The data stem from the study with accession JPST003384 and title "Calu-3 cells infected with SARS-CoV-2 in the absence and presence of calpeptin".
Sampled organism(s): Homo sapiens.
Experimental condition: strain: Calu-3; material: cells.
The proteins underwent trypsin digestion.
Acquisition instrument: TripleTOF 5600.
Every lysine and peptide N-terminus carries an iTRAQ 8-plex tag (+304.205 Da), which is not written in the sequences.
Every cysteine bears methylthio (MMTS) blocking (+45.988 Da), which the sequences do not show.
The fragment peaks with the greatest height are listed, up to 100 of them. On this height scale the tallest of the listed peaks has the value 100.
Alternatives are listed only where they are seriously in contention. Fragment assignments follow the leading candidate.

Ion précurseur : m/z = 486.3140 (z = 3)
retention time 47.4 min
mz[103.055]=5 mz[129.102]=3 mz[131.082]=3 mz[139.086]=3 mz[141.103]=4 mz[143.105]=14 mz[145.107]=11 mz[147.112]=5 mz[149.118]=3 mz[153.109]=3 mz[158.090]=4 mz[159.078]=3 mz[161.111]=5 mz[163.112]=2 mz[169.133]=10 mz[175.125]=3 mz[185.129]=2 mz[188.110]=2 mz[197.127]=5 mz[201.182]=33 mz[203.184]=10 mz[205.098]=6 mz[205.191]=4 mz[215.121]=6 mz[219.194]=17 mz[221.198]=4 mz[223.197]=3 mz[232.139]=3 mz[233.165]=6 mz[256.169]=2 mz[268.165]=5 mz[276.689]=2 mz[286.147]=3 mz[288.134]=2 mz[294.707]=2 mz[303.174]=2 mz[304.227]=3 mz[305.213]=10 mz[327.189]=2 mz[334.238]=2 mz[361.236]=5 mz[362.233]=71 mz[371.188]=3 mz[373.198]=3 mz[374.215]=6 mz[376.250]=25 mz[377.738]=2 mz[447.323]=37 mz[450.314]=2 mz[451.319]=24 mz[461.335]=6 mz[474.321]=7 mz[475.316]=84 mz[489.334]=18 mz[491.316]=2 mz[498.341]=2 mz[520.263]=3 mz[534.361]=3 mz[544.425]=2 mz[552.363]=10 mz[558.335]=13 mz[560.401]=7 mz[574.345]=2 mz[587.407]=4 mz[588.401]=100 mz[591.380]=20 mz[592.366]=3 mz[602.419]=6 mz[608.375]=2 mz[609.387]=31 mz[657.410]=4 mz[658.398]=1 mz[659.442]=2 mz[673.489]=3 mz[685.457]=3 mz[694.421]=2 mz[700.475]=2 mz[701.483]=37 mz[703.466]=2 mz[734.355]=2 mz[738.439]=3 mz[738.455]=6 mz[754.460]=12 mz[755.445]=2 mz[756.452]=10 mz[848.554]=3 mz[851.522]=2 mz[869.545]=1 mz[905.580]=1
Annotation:
- 451.319: y1 +K
- 552.363: y2 +T
- 276.689: y2(2+)
- 609.387: y3 +G
- 756.452: y4 +F
- 869.545: y5 +L
- 362.233: b1 +G
- 475.316: b2 +I
- 588.401: b3 +L
- 701.483: b4 +L
- 848.554: b5 +F
- 905.580: b6 +G
- 534.361: y2-18
- 591.380: y3-18
- 592.366: y3-17
- 738.439: y4-18
- 851.522: y5-18
- 334.238: a1
- 447.323: a2
- 560.401: a3
- 673.489: a4
- 205.098: internal-FG
- 305.213: whole tag
Top hit: GILLFGTK, very high, 99%
Monoisotopic mass: 1455.9275 Da | Matched intensity: 58% | Backbone bonds with an ion: 7 of 7 | From protein: Very long-chain specific acyl-CoA dehydrogenase, mitochondrial (ACADVL, P49748)